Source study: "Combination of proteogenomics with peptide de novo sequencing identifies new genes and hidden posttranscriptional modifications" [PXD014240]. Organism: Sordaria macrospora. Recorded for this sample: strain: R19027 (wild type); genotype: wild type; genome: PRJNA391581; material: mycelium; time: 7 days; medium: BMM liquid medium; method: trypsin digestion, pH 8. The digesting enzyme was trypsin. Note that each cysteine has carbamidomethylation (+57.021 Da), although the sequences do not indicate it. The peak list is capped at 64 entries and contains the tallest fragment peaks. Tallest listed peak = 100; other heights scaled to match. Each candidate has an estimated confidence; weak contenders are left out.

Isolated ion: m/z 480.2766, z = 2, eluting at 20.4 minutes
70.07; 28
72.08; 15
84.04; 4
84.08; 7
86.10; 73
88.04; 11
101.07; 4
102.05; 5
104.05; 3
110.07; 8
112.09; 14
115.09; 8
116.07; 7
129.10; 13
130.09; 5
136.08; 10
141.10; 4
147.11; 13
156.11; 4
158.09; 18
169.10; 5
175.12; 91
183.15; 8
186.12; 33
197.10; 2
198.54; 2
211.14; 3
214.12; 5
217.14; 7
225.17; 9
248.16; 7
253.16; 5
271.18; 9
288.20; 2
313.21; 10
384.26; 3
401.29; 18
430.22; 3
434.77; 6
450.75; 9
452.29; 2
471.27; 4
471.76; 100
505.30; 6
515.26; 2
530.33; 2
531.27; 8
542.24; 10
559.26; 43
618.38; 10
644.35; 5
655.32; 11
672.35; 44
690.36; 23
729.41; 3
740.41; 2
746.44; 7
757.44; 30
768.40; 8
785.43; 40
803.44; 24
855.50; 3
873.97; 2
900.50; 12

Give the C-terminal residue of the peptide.
R (arginine).

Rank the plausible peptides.
RLCELLR
Confidence: firm

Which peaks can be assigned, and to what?
84.04 is immonium E-18; 86.10 is immonium L/I; 102.05 is immonium E; 112.09 is immonium R-17; 158.09 is y1-17; 175.12 is y1; 253.16 is b2-17; 271.18 is y2-17; 288.20 is y2; 384.26 is y3-17; 401.29 is y3; 430.22 is b3; 471.27 is precursor-18^2; 471.76 is precursor-17^2; 530.33 is y4; 531.27 is a4; 542.24 is b4-17; 559.26 is b4; 644.35 is a5; 655.32 is b5-17; 672.35 is b5; 690.36 is y5; 757.44 is a6; 768.40 is b6-17; 785.43 is b6; 803.44 is y6

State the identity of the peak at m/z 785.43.
The peak at m/z 785.43 is the ion b6, which here means the first 6 residues (RLCELL), charge 1+.

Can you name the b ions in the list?
b3, b4, b5 and b6.